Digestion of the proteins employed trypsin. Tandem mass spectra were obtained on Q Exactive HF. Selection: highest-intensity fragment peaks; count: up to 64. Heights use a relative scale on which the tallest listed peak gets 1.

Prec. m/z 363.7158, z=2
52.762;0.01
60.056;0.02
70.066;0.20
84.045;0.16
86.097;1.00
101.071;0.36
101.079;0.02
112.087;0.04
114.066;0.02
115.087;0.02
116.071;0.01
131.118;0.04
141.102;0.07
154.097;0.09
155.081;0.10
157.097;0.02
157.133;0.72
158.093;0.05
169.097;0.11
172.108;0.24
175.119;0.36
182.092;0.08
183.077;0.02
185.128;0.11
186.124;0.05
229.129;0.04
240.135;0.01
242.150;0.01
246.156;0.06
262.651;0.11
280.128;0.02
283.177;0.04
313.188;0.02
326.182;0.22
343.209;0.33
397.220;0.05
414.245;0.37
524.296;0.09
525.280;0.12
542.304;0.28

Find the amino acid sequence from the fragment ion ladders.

Precursor record: m/z 363.7158 | charge 2+ | neutral mass 725.417 Da.

The y ladder begins at 19.018 (water plus a proton) and is read from the C-terminus:
y1 175.119: +156.101 = R
y2 246.156: +71.037 = A
y3 343.209: +97.053 = P
y4 414.245: +71.036 = A
y5 542.304: +128.059 = Q
From the final y ion to the whole peptide (MH+): 184.12 = a mass that would fit A + L/I

The b series goes from the N-terminus, and its starting value is a proton (1.007):
b2 185.128: +184.121 = a mass that would fit A + L/I
b3 313.188: +128.060 = Q

That gives [184.121 Da]QAPAR; these steps do not settle the rest.

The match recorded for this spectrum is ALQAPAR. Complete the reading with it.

184.121: AL, 184.121 by calculation
Peptide mass: 725.418 Da (calculated).

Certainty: firm, 99%
Matched peaks: 70.066: imm. P; 84.045: imm. Q-NH3; 86.097: imm. L/I; 101.071: imm. Q; 112.087: imm. R-NH3; 141.102: int(AP-CO); 157.133: a2; 158.093: y1-NH3; 169.097: int(AP); 175.119: y1; 185.128: b2; 229.129: y2-NH3; 240.135: int(APA); 242.150: int(LQ); 246.156: y2; 313.188: b3; 326.182: y3-NH3; 343.209: y3; 397.220: y4-NH3; 414.245: y4; 525.280: y5-NH3; 542.304: y5